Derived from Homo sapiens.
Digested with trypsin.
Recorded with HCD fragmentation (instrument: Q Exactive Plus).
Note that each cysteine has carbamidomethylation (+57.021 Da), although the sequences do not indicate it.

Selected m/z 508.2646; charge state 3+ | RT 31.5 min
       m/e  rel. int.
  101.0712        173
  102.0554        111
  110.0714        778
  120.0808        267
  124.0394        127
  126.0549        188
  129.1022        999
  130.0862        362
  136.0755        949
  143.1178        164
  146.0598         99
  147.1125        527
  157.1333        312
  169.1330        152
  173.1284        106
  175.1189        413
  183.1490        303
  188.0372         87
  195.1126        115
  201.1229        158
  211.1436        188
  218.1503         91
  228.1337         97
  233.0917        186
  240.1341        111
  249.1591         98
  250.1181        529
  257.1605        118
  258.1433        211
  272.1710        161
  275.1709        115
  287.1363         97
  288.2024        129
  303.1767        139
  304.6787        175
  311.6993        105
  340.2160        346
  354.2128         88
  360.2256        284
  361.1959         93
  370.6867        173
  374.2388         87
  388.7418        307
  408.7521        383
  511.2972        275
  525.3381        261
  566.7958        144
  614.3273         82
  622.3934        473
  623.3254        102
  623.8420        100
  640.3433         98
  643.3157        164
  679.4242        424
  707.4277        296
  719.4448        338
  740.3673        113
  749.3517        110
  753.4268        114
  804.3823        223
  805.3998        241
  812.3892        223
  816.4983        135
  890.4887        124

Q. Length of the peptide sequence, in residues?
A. Residue count: 12.

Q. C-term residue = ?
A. It is lysine (K).

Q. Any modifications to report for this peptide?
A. No reportable modification.

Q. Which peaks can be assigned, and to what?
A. {"147.1125": "y(1)", "275.1709": "y(2)", "374.2388": "y(3)", "511.2972": "y(4)", "640.3433": "y(5)", "753.4268": "y(6)", "890.4887": "y(7)", "566.7958": "y(9)++", "129.1022": "y(1)-H2O", "130.0862": "y(1)-NH3", "257.1605": "y(2)-H2O", "258.1433": "y(2)-NH3", "614.3273": "y(10)-H2O++", "250.1181": "a(2)", "101.0712": "imm Q", "102.0554": "imm E", "110.0714": "imm H", "136.0755": "imm Y"}

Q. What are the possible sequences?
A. NYLNQHIEHVQK
Probability: 98%
Other possibilities: n/a

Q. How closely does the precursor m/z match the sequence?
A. That is an error of +2.1 ppm, since the calculated m/z is 508.2636.